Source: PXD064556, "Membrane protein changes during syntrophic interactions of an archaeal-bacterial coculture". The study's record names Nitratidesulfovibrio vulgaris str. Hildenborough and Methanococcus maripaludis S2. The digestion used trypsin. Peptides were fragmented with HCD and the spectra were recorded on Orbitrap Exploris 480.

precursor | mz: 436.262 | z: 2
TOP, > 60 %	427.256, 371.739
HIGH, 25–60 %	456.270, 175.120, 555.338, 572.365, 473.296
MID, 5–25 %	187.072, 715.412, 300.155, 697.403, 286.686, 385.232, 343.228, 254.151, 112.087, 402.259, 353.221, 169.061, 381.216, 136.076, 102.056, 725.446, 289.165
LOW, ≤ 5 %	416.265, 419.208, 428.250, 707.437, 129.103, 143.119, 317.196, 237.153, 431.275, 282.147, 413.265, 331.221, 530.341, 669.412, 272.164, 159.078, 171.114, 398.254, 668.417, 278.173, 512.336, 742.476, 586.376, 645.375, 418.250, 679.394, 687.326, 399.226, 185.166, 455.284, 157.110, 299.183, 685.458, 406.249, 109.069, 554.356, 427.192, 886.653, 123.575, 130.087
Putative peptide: EGIVAARR [99%]
Modified residues: none | Formula: C36H66N14O11 | Theoretical neutral mass: 870.5035 Da | Intensity explained: 83% | Bond coverage: 7 of 7 | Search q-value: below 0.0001
Peak identities: 175.12 y1, 331.22 y2, 402.26 y3, 473.30 y4, 237.15 y4++, 572.37 y5, 286.69 y5++, 343.23 y6++, 742.48 y7, 371.74 y7++, 187.07 b2, 300.16 b3, 399.23 b4, 697.40 b7, 157.11 y1-H2O, 385.23 y3-NH3, 455.28 y4-H2O, 456.27 y4-NH3, 555.34 y5-NH3, 278.17 y5-NH3++, 668.42 y6-NH3, 725.45 y7-NH3, 169.06 b2-H2O, 282.15 b3-H2O, 381.22 b4-H2O, 679.39 b7-H2O, 102.06 a1, 159.08 a2, 272.16 a3, 669.41 a7, 427.26 precursor-H2O++, 143.12 internal-GI-CO, 171.11 internal-GI, 299.18 internal-AAR, 398.25 internal-VAAR, 112.09 R-NH3 immonium